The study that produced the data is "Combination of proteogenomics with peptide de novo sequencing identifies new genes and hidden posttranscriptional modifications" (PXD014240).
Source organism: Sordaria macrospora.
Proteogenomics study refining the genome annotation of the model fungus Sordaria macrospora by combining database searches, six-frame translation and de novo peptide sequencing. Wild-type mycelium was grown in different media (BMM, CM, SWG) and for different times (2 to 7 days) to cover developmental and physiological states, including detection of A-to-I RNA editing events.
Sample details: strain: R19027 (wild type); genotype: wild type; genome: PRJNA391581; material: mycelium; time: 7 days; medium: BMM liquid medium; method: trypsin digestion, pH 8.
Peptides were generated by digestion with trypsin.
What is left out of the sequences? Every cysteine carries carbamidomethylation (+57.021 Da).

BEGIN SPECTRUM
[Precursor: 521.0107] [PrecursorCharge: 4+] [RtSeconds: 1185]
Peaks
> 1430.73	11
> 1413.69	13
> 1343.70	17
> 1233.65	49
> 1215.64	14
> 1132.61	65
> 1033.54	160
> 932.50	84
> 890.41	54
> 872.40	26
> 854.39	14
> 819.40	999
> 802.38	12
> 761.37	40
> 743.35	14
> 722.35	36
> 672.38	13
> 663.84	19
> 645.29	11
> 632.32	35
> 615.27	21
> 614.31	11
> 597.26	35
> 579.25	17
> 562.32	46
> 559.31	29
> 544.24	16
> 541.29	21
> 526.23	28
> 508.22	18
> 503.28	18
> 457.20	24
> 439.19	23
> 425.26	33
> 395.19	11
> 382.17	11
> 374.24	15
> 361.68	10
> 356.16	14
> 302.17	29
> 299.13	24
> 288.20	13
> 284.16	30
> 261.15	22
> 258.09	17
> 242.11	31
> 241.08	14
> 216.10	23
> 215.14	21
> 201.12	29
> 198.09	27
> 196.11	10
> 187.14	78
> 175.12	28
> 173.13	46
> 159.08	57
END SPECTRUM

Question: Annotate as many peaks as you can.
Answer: b2 = 159.08 | internal TV-CO = 173.13 | y1 = 175.12 | internal TI-CO = 187.14 | internal SQ-H2O = 198.09 | internal TV = 201.12 | internal TI = 215.14 | internal SQ = 216.10 | b3-H2O = 242.11 | internal PC = 258.09 | internal TVT-H2O = 284.16 | y2 = 288.20 | b4-H2O = 299.13 | internal TVT = 302.17 | y5^2 = 361.68 | y3 = 425.26 | b6-H2O = 457.20 | b7-H2O = 544.24 | y4 = 562.32 | b8-H2O = 615.27 | internal PCHHI = 645.29 | y5 = 722.35 | y6-NH3 = 802.38 | y6 = 819.40 | y7 = 932.50 | y8 = 1033.54 | y9 = 1132.61 | y10-H2O = 1215.64 | y10 = 1233.65 | y11-H2O = 1343.70 | y12-H2O = 1430.73

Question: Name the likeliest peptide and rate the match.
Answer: GTTGTGSASQTVTIPCHHIR
P(correct): 99%

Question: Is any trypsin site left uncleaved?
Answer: None.